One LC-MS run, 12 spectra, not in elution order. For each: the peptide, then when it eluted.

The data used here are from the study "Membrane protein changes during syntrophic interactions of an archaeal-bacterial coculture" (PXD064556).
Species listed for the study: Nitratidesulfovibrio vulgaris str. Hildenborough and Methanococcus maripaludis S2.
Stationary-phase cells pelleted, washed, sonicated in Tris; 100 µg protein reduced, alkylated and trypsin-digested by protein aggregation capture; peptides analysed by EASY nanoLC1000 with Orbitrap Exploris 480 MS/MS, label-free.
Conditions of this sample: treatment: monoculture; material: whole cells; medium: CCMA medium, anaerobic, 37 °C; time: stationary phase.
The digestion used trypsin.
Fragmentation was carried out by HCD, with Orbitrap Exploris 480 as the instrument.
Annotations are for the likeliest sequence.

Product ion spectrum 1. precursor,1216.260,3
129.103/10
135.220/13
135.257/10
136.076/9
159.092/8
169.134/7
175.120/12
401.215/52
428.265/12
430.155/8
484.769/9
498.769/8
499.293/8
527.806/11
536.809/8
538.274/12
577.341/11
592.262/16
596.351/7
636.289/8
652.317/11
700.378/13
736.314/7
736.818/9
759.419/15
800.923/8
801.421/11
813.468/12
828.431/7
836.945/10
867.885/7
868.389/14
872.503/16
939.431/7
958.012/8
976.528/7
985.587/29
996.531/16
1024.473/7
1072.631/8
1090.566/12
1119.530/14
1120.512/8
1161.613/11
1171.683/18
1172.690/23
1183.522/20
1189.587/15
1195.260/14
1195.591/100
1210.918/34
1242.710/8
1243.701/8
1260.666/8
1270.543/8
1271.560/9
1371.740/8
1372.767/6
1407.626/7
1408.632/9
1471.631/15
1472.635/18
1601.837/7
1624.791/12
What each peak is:
mz,ion
136.076,Y immonium
175.120,y1
401.215,y3
428.265,b4
430.155,int(AEND)
527.806,b10-H2O^2
536.809,b10^2
538.274,y4
577.341,b11-H2O^2
592.262,y10^2
596.351,b6
652.317,y5
736.314,y13^2
736.818,y13^2+i
759.419,b7
800.923,b15^2
801.421,b15^2+i
868.389,y7
872.503,b8
939.431,y8
985.587,b9
1072.631,b10
1171.683,b11
1172.690,b11+i
1183.522,y10
1242.710,b12
1270.543,y11
1407.626,y13-CH4SO
1408.632,y13-CH4SO+i
1471.631,y13
1472.635,y13+i
Call: RVTAPAYLISVAENDAIEYVSNSPM(ox)ASENHPER [high]
Eluted at 44.8 min

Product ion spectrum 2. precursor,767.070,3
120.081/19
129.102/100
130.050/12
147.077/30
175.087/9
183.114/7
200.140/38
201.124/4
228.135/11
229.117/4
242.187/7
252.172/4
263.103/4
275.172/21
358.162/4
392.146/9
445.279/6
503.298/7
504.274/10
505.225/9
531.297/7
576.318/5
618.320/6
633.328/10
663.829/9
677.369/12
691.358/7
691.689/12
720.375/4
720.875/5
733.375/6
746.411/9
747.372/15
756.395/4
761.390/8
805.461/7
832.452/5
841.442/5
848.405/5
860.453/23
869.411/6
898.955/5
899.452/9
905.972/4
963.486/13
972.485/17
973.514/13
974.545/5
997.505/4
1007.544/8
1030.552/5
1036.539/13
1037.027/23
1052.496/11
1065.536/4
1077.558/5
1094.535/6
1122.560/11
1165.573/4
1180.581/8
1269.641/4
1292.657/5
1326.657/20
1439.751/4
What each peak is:
mz,ion
120.081,F immonium
130.050,y1-NH3
147.077,y1
200.140,a2
228.135,b2
242.187,int(LK)
263.103,int(FD)
275.172,y2
358.162,int(DEL)
392.146,int(FDE)
445.279,y4
503.298,b4
504.274,y8^2
576.318,y5
618.320,b5
663.829,y11^2
677.369,y6
691.358,y17^3
691.689,y17^3+i
720.375,y12^2
720.875,y12^2+i
747.372,b6
761.390,p-NH3^3
805.461,y7
841.442,y14^2
860.453,b7
898.955,y15^2
899.452,y15^2+i
963.486,y16-H2O^2
972.485,y16^2
1007.544,y8
1030.552,b9
1036.539,y17^2
1122.560,y9
1269.641,y10
1292.657,b11
1326.657,y11
1439.751,y12
Call: NLKFDELIGFDW(ox)KTMGLKQ [fairly high]
Eluted at 40.6 min

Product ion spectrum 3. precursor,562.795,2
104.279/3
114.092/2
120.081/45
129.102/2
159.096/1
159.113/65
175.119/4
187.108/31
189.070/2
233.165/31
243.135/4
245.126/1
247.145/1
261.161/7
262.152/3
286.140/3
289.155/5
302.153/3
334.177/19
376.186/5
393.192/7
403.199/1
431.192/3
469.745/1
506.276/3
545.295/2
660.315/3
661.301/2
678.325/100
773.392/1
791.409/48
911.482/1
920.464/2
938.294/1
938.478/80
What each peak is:
mz,ion
120.081,F immonium
159.113,a2
175.119,y1
187.108,b2
233.165,int(FI-CO)
245.126,y2-NH3
247.145,int(VF)
261.161,int(FI)
262.152,y2
286.140,int(IDG)
302.153,int(GLM)
334.177,b3
376.186,int(FID)
393.192,y3
469.745,y8^2
506.276,y4
660.315,y6-H2O
661.301,y6-NH3
678.325,y6
773.392,y7-H2O
791.409,y7
920.464,y8-H2O
938.478,y8
Call: SVFIDGLMSR [high]
Eluted at 32.7 min

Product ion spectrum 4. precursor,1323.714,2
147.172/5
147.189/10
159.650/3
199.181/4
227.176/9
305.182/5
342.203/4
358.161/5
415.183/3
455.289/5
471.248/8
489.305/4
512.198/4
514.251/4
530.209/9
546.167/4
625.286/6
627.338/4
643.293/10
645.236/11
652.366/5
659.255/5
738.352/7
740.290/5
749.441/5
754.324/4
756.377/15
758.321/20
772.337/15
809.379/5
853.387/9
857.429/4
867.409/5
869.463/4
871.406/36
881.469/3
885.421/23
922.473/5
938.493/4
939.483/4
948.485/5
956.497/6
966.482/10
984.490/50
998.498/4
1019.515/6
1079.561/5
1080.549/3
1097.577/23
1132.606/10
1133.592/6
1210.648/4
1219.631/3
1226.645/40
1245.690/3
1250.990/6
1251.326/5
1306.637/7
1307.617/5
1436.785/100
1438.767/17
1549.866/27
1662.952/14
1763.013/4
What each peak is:
mz,ion
199.181,a2
227.176,b2
305.182,y3
342.203,int(LID)
358.161,int(IDE)
415.183,int(IDEG)
455.289,b4
471.248,int(LIDE)
489.305,y5
652.366,y6
738.352,int(PTFTQY)
756.377,b7
857.429,a8
867.409,b8-H2O
881.469,y8
885.421,b8
956.497,a9
966.482,b9-H2O
984.490,b9
1079.561,b10-H2O
1097.577,b10
1210.648,b11
1226.645,y11
1436.785,y13
1549.866,y14
1662.952,y15
Call: ILIDEGDEVIIPIPTFTQYAISAK [fairly high]
Eluted at 49.7 min

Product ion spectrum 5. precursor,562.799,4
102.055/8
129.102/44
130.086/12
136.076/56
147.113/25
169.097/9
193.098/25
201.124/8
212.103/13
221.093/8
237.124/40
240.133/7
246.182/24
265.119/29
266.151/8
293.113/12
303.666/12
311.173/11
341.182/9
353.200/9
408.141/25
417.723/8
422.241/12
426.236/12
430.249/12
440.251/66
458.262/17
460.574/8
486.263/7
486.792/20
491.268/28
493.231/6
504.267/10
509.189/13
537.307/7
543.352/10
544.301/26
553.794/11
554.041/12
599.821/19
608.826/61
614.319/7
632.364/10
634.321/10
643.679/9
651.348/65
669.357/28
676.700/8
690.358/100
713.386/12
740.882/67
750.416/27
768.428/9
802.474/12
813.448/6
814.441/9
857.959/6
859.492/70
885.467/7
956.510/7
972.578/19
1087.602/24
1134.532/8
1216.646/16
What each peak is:
mz,ion
102.055,a1
129.102,y1-H2O
130.086,y1-NH3
136.076,Y immonium
147.113,y1
201.124,int(VT)
212.103,int(PN)
237.124,int(TY-CO)
246.182,y2
265.119,int(TY)
293.113,int(YE)
311.173,int(VPN)
341.182,b3-H2O
408.141,int(YED)
426.236,b8-H2O^2
430.249,y8^2
440.251,b4-H2O
458.262,b4
460.574,y12^3
486.792,y9^2
493.231,int(VTYE)
504.267,y4
509.189,int(TYED)
537.307,b5-H2O
544.301,y10^2
599.821,y11-H2O^2
608.826,y11^2
632.364,y5
651.348,b6-H2O
669.357,b6
690.358,y12^2
740.882,y13^2
750.416,b7-H2O
768.428,b7
802.474,y7
859.492,y8
972.578,y9
1087.602,y10
1216.646,y11
Call: ETKVPNVTYEDIGGLKEEVK [high]
Eluted at 25.5 min

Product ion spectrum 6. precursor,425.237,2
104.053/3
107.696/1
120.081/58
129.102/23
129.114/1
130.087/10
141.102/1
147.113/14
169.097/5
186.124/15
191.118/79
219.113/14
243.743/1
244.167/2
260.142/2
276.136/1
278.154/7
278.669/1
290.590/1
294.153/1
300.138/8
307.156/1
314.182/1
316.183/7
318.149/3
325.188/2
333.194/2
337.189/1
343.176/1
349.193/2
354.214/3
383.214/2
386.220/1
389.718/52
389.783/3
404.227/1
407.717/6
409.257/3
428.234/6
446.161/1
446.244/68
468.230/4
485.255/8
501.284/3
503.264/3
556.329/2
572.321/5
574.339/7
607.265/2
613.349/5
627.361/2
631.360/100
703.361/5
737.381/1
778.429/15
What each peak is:
mz,ion
104.053,M immonium
120.081,F immonium
129.102,y1-H2O
130.087,y1-NH3
141.102,int(PA-CO)
147.113,y1
169.097,int(PA)
186.124,int(GK)
191.118,a2
219.113,b2
260.142,y2-H2O
276.136,b3
278.154,y2
300.138,int(PAM)
316.183,y6^2
333.194,int(FGK)
343.176,b7-H2O^2
349.193,y3
354.214,int(GKPA)
386.220,b4-H2O
389.718,y7^2
404.227,b4
428.234,y4-H2O
446.244,y4
501.284,b5
572.321,b6
574.339,y5
631.360,y6
703.361,b7
778.429,y7
Call: AFGKPAMK [high]
Eluted at 9.6 min

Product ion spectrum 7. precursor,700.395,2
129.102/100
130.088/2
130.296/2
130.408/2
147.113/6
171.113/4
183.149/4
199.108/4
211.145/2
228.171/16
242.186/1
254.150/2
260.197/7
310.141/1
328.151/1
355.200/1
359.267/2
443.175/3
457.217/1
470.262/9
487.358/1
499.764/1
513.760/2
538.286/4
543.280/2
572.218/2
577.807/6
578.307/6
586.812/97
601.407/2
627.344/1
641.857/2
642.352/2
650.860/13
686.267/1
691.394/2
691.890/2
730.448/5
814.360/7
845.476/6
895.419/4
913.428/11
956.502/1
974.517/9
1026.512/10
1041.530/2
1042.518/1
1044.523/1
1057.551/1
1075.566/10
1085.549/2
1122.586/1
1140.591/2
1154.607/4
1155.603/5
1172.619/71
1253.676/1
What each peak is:
mz,ion
129.102,y1-H2O
130.088,y1-NH3
147.113,y1
171.113,int(PT-CO)
199.108,int(PT)
211.145,b2-NH3
228.171,b2
242.186,y2-H2O
260.197,y2
310.141,int(PTE-H2O)
328.151,int(PTE)
359.267,y3
443.175,int(PTED)
457.217,b8^2
487.358,y4
538.286,y9^2
572.218,int(PTEDE)
577.807,y10-H2O^2
578.307,y10-H2O^2+i
586.812,y10^2
601.407,y5
627.344,b11^2
641.857,y11-H2O^2
642.352,y11-NH3^2
650.860,y11^2
686.267,int(PTEDEN)
691.394,p-H2O^2
691.890,p-H2O^2+i
730.448,y6
845.476,y7
895.419,b8-H2O
913.428,b8
956.502,y8-H2O
974.517,y8
1041.530,b9
1057.551,y9-H2O
1075.566,y9
1122.586,b10-H2O
1140.591,b10
1154.607,y10-H2O
1155.603,y10-H2O+i
1172.619,y10
1253.676,b11
Call: VKPTEDENKVLK [high]
Eluted at 8.6 min

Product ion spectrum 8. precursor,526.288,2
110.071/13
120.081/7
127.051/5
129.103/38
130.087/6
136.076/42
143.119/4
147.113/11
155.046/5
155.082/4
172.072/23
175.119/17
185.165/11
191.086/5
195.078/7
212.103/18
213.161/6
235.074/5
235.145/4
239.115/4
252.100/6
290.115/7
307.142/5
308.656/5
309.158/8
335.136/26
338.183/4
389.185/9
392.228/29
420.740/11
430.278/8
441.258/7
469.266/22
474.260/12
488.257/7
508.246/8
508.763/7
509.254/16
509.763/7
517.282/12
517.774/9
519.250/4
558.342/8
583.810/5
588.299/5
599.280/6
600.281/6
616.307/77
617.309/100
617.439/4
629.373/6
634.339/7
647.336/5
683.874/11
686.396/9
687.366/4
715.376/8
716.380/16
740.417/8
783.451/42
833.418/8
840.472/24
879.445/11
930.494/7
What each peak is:
mz,ion
175.119,y1
195.078,b2-NH3
212.103,b2
252.100,b3-NH3
309.158,int(PGPG)
392.228,y8^2
420.740,y9^2
430.278,y4
469.266,y10^2
517.282,p-H2O^2
517.774,p-NH3^2
558.342,y5
629.373,y6
686.396,y7
783.451,y8
840.472,y9
Call: NPGPGAQAAIR [high]
Eluted at 11.4 min

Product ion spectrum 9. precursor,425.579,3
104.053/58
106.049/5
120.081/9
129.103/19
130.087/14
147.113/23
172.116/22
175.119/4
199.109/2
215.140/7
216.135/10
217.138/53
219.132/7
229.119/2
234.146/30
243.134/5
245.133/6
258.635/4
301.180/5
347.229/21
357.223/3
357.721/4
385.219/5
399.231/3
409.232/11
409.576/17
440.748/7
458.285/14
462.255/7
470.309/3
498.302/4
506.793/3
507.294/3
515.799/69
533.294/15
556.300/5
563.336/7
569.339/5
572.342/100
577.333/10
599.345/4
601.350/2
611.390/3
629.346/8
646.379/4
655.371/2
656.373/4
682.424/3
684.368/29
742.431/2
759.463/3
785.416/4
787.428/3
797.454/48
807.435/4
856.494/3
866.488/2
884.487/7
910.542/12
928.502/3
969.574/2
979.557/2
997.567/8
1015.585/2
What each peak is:
mz,ion
104.053,M immonium
129.103,y1-H2O
130.087,y1-NH3
147.113,y1
216.135,y2-H2O
217.138,a2
229.119,int(ID)
234.146,y2
245.133,b2
258.635,b4^2
347.229,y3
385.219,int(IDR)
458.285,y8^2
462.255,y4
498.302,int(IDRI)
506.793,y9-H2O^2
507.294,y9-H2O^2+i
515.799,y9^2
533.294,y5
556.300,b10-NH3^2
563.336,y10-H2O^2
572.342,y10^2
601.350,a5
629.346,b5
646.379,y6
742.431,b6
759.463,y7
928.502,b8
Call: MIDRILADLSK [high]
Eluted at 30.1 min

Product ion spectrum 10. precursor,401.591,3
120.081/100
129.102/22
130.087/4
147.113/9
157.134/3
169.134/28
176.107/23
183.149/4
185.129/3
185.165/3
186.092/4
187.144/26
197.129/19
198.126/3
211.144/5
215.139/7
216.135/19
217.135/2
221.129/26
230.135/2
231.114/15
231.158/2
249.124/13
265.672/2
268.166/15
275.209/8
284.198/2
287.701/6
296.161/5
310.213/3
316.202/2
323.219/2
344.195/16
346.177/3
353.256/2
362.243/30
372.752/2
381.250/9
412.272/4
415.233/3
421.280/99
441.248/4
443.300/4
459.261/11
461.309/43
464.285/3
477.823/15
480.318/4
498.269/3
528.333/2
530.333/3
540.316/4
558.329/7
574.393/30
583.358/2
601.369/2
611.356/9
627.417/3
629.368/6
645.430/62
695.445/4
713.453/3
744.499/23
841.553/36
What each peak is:
mz,ion
120.081,F immonium
129.102,y1-H2O
130.087,y1-NH3
147.113,y1
157.134,int(AL-CO)
169.134,int(PV-CO)
183.149,int(LP-CO)
185.129,int(AL)
187.144,int(TL-CO)
197.129,int(PV)
211.144,int(LP)
215.139,int(TL)
216.135,int(SK)
221.129,a2
231.114,b2-H2O
231.158,y4^2
249.124,b2
268.166,int(PVA)
275.209,y2
284.198,int(VAL)
287.701,y5^2
310.213,int(LPV)
323.219,y6^2
344.195,b3-H2O
362.243,y3
372.752,y7^2
381.250,int(LPVA)
412.272,y8-H2O^2
421.280,y8^2
441.248,b4-H2O
443.300,y4-H2O
459.261,b4
461.309,y4
477.823,y9^2
480.318,int(PVALV)
530.333,a5
540.316,b5-H2O
558.329,b5
574.393,y5
601.369,a6
611.356,b6-H2O
627.417,y6-H2O
629.368,b6
645.430,y6
744.499,y7
841.553,y8
Call: FTLPVALVSKK [high]
Eluted at 29.7 min

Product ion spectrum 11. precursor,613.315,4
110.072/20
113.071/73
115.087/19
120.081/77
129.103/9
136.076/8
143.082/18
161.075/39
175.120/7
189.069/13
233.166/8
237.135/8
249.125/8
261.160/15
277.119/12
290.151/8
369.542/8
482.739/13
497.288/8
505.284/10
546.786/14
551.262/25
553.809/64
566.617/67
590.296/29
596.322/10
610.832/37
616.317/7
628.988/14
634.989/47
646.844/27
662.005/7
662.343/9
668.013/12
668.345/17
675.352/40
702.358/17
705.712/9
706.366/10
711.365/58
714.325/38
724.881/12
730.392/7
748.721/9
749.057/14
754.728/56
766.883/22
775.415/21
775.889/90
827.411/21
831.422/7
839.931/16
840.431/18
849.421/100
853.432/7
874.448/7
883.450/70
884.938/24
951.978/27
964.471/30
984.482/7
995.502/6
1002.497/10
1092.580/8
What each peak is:
mz,ion
110.072,H immonium
120.081,F immonium
136.076,Y immonium
161.075,a2
175.120,y1
189.069,b2
233.166,int(FL-CO)
237.135,int(VH)
261.160,int(FL)
369.542,y9^3
497.288,int(FLVH)
505.284,y8^2
553.809,y9^2
610.832,y10^2
634.989,y16^3
668.013,y17^3
668.345,y17^3+i
675.352,y11^2
705.712,y18^3
724.881,y12^2
754.728,y19^3
775.415,y13^2
831.422,y14-NH3^2
839.931,y14^2
840.431,y14^2+i
874.448,y15-H2O^2
883.450,y15^2
951.978,y16^2
Call: GMFLVHSETVENPYVATRPFR [high]
Probably mixed in: AAFEETVKHLYSASMR (3+, m/z 613.98): b2 143.082, b3 290.151, y5 551.262, y6 714.325, y7 827.411, y8 964.471
Eluted at 29.2 min

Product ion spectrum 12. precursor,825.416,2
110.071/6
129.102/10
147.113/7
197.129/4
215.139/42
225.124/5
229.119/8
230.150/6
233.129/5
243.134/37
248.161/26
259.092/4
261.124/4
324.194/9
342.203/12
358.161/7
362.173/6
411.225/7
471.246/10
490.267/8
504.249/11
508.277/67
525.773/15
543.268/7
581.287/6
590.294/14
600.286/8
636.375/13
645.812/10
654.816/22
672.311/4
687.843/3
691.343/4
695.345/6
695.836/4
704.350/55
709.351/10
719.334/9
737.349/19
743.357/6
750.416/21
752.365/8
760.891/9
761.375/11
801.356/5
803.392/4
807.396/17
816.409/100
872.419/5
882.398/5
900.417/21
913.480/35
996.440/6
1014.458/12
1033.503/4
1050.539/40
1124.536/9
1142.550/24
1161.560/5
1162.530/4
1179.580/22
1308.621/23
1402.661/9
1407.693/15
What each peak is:
mz,ion
110.071,H immonium
129.102,y1-H2O
147.113,y1
215.139,a2
225.124,b2-H2O
229.119,int(VE)
230.150,y2-H2O
233.129,int(PY-CO)
243.134,b2
248.161,y2
259.092,int(EE)
261.124,int(PY)
324.194,b3-H2O
342.203,b3
358.161,int(VEE)
362.173,int(PYT)
411.225,y3
471.246,b4
490.267,y4-H2O
508.277,y4
525.773,y8^2
543.268,int(HYNK)
581.287,y9-H2O^2
590.294,y9^2
600.286,b5
636.375,y5
645.812,y10-H2O^2
654.816,y10^2
695.345,y11-H2O^2
695.836,y11-NH3^2
704.350,y11^2
709.351,a6
719.334,b6-H2O
737.349,b6
743.357,b12-H2O^2
750.416,y6
752.365,b12^2
760.891,y12^2
816.409,p-H2O^2
872.419,a7
882.398,b7-H2O
900.417,b7
913.480,y7
996.440,b8-H2O
1014.458,b8
1033.503,y8-NH3
1050.539,y8
1124.536,b9-H2O
1142.550,b9
1179.580,y9
1308.621,y10
1402.661,b11
1407.693,y11
Call: EIVEEHYNKPYTK [high]
Eluted at 11.5 min